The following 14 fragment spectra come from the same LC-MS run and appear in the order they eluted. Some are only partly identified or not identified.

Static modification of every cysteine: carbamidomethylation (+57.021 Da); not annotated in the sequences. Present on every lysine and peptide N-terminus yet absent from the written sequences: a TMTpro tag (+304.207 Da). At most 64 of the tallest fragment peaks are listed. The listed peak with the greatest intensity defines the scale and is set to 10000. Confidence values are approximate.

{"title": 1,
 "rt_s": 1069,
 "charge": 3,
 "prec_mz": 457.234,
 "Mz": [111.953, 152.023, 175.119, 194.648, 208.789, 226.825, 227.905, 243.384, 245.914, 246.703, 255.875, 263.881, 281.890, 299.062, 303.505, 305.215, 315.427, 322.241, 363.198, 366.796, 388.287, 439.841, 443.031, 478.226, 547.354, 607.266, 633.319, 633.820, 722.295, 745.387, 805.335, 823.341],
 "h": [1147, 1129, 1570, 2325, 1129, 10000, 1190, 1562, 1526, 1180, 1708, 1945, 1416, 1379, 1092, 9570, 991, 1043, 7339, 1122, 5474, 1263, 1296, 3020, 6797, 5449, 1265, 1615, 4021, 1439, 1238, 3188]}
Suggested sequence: unknown

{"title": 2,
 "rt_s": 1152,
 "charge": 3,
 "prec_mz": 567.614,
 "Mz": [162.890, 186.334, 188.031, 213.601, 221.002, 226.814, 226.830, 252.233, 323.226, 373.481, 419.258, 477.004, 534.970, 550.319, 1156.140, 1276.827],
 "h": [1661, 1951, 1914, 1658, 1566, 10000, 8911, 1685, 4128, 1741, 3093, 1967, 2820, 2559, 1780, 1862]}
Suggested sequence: no peptide assigned

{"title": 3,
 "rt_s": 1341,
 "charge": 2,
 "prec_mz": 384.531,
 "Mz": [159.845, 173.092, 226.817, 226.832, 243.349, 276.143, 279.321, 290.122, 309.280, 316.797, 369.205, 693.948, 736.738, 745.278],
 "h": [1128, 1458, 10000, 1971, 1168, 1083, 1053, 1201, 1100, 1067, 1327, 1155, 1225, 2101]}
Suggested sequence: unknown

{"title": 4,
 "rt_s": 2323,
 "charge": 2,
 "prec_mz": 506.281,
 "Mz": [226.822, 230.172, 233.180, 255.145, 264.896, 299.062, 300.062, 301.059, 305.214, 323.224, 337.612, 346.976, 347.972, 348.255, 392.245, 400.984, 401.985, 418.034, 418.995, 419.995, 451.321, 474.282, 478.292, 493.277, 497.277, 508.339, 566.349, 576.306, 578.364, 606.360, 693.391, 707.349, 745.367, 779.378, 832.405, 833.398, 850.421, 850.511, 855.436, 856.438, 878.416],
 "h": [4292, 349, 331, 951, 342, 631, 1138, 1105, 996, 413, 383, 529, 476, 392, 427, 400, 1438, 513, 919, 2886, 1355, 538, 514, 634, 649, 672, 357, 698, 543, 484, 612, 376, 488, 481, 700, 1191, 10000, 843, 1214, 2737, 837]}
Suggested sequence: MGISSGR
ID confidence: fair
Peak assignments:
305.214 intact tag
493.277 b2+
497.277 p-H2O++
576.306 y6+
578.364 a3+
606.360 b3+
693.391 b4+

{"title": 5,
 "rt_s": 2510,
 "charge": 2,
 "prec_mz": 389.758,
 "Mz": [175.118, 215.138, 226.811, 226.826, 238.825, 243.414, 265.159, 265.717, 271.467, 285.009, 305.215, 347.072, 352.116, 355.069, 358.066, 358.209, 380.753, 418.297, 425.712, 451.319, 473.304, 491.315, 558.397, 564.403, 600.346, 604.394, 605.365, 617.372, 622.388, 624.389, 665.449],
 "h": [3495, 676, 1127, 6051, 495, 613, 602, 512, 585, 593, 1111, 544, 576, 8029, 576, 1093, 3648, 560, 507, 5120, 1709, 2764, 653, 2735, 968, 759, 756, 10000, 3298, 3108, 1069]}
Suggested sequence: no confident match

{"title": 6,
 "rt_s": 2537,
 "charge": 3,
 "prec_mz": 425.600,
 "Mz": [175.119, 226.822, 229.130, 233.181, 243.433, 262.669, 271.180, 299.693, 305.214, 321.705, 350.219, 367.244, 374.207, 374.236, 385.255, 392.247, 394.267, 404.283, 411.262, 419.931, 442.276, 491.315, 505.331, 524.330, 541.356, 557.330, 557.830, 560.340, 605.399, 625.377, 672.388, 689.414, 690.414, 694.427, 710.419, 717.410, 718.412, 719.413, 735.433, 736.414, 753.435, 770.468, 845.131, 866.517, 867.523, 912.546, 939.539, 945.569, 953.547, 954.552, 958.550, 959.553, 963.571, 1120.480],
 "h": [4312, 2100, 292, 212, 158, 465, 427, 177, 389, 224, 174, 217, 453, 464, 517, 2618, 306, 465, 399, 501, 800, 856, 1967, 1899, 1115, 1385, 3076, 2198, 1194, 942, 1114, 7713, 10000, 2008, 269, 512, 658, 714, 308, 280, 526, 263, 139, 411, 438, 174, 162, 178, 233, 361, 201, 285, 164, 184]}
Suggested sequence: SLQTPLRR
ID confidence: good
Peak assignments:
175.119 y1+
262.669 y4-NH3++
271.180 y4++
305.214 intact tag
321.705 y5++
367.244 PLR internal
392.247 b1+
442.276 y7++
505.331 b2+
524.330 y4-NH3+
541.356 y4+
605.399 a3+
625.377 y5-NH3+
717.410 b4-NH3+
753.435 y6-NH3+
770.468 y6+
866.517 y7-NH3+
867.523 y7-NH3+ isotope

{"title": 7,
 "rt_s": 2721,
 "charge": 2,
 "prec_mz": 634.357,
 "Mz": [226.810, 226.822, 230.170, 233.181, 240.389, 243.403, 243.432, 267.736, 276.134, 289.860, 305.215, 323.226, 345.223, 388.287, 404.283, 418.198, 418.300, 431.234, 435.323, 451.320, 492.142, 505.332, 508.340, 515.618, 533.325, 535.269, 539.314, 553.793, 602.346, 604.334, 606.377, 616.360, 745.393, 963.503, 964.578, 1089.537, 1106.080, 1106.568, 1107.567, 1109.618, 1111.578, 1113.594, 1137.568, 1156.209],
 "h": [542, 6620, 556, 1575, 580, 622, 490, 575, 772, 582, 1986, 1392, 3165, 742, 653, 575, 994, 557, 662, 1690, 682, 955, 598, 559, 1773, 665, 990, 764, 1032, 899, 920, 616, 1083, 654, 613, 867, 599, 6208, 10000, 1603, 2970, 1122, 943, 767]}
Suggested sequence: unidentified

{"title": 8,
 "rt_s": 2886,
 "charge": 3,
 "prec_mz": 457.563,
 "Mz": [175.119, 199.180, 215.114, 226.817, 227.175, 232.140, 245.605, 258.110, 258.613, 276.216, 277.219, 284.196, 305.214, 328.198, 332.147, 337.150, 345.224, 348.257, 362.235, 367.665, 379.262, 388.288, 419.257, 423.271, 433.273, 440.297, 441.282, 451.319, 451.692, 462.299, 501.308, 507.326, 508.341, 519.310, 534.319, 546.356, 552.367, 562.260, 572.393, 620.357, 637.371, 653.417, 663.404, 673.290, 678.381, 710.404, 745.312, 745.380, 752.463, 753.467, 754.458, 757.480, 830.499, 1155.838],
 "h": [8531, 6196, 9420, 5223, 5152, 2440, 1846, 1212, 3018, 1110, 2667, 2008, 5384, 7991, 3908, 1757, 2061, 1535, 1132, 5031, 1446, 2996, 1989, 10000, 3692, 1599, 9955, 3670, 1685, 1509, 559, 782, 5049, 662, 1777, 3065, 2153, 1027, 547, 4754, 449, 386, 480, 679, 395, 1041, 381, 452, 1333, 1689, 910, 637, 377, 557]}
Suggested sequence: unidentified

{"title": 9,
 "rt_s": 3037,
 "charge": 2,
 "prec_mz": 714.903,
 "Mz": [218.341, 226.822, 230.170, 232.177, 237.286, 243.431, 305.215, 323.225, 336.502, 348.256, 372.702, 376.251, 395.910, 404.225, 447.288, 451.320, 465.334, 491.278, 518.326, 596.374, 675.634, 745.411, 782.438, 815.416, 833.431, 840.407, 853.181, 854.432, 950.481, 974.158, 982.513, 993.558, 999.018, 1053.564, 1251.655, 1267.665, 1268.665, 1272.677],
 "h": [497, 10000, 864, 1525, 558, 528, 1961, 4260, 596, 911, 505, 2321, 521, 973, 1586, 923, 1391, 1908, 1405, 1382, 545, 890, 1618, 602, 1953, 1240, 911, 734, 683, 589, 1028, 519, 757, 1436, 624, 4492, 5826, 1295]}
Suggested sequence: unassigned

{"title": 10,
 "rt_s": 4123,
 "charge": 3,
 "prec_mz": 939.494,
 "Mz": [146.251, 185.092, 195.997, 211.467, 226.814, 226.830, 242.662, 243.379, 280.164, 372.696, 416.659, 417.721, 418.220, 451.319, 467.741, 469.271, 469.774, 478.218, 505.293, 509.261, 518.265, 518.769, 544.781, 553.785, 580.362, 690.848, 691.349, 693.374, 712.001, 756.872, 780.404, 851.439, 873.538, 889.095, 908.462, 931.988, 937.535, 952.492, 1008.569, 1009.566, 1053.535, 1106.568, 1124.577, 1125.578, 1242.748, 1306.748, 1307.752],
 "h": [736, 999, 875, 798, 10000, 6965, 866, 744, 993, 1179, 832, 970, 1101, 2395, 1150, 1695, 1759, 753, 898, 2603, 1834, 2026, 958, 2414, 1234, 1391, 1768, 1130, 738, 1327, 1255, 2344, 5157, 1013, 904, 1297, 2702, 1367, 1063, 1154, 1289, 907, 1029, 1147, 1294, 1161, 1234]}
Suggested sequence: unknown

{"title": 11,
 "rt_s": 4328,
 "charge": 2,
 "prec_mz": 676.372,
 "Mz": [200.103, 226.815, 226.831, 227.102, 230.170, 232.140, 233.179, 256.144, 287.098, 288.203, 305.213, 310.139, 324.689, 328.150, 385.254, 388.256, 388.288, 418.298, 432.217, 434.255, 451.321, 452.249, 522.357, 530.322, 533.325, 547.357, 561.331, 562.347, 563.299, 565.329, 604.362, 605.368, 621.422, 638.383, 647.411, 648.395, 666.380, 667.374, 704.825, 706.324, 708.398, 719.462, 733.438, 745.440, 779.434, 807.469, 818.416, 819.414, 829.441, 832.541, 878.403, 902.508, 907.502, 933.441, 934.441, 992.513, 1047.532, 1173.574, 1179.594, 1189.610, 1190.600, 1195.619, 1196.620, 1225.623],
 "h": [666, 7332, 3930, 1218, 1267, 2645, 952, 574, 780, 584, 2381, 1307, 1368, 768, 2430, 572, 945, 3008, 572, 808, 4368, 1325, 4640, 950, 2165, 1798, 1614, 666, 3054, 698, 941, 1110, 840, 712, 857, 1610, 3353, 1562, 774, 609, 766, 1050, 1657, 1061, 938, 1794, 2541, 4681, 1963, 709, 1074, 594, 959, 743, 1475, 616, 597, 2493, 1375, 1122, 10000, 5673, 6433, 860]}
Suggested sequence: no confident match

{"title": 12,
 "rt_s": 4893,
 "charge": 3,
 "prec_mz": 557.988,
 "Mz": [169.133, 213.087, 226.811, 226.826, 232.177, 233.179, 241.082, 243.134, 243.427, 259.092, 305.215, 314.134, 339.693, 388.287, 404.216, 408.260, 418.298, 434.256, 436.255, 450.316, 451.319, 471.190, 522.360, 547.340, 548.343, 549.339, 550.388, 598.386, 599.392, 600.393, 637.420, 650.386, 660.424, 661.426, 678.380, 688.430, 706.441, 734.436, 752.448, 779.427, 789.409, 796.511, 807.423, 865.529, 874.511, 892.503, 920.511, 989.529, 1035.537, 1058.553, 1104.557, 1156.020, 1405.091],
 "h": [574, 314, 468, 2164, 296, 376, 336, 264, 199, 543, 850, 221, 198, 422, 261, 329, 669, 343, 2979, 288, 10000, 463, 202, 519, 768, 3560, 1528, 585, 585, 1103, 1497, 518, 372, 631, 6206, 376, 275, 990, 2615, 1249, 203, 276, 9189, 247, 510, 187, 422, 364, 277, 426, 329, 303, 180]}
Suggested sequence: unassigned

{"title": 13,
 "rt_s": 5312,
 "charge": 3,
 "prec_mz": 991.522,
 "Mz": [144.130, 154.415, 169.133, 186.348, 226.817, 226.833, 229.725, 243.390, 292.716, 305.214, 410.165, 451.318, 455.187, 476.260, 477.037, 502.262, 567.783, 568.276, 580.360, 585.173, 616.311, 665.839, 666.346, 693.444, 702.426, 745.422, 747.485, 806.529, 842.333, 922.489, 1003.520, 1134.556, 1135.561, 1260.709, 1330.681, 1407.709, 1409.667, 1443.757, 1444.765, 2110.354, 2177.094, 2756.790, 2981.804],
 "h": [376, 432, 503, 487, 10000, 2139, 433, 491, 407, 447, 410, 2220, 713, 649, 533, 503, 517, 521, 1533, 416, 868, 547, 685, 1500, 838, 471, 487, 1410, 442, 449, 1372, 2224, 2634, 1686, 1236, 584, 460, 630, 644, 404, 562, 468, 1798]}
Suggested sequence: none found

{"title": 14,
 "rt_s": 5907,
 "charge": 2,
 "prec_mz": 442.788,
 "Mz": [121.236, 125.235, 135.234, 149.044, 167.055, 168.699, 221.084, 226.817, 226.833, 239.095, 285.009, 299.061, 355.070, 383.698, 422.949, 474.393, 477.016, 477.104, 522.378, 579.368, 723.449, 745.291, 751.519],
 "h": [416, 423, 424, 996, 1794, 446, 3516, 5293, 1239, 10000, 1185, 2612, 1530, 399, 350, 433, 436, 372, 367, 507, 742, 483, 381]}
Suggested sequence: no peptide assigned

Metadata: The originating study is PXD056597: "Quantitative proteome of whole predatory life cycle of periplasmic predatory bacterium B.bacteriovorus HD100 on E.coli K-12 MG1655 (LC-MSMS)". The sample was prepared from Bdellovibrio bacteriovorus HD100. The sample: strain: HD100 and K-12 MG1655; material: cell pellet; genotype: wild type; medium: Ca/HEPES buffer. Enzyme used for proteolysis: trypsin. Analysis was carried out on Orbitrap Fusion Lumos.